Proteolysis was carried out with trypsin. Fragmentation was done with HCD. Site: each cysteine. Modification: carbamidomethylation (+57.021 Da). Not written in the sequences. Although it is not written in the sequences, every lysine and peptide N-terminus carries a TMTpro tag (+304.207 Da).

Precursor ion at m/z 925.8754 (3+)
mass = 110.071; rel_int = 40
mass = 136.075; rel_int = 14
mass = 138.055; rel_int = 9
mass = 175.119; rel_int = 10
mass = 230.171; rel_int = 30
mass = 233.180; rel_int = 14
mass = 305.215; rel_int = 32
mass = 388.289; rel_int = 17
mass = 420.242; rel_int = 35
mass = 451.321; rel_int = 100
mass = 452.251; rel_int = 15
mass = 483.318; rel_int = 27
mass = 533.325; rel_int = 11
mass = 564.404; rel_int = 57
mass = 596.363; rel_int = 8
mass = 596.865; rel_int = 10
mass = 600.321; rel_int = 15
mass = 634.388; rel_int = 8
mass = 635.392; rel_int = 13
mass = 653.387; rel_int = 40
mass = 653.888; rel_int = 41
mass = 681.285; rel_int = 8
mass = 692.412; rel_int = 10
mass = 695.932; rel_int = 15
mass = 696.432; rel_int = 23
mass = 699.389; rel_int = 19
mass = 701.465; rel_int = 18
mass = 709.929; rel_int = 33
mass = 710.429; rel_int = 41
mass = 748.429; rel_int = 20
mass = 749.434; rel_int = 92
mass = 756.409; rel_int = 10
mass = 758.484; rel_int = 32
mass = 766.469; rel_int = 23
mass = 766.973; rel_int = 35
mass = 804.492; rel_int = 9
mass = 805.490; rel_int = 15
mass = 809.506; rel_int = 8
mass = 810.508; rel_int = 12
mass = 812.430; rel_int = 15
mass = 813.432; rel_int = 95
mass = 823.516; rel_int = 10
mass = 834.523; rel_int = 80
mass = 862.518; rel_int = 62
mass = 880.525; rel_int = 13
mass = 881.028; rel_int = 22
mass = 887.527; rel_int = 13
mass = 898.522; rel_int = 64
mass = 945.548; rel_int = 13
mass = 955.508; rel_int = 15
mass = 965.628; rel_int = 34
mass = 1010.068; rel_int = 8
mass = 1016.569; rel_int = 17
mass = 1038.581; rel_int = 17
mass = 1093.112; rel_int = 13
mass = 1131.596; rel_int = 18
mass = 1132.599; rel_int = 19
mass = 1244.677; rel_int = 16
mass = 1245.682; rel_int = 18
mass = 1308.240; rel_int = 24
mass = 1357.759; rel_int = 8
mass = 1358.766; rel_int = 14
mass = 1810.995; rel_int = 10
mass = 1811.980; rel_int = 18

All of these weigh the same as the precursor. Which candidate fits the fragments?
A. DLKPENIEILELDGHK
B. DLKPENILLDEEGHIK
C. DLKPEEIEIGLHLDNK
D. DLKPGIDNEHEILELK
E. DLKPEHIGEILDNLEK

B

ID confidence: 99%
Interpreted peaks: imm. H = 110.071; whole tag = 305.215; b1 = 420.242; y1 = 451.321; b3++ = 483.318; b2 = 533.325; y2 = 564.404; b5++ = 596.363; b5++ isotope = 596.865; b6++ = 653.387; b6++ isotope = 653.888; y3 = 701.465; b7++ = 709.929; b7++ isotope = 710.429; y14+++ = 748.429; y4 = 758.484; b8++ = 766.469; b8++ isotope = 766.973; b10++ = 880.525; b10++ isotope = 881.028; y5 = 887.527; b3 = 965.628; y6 = 1016.569; y7 = 1131.596; y7 isotope = 1132.599; y8 = 1244.677; y8 isotope = 1245.682; y9 = 1357.759; y13 = 1810.995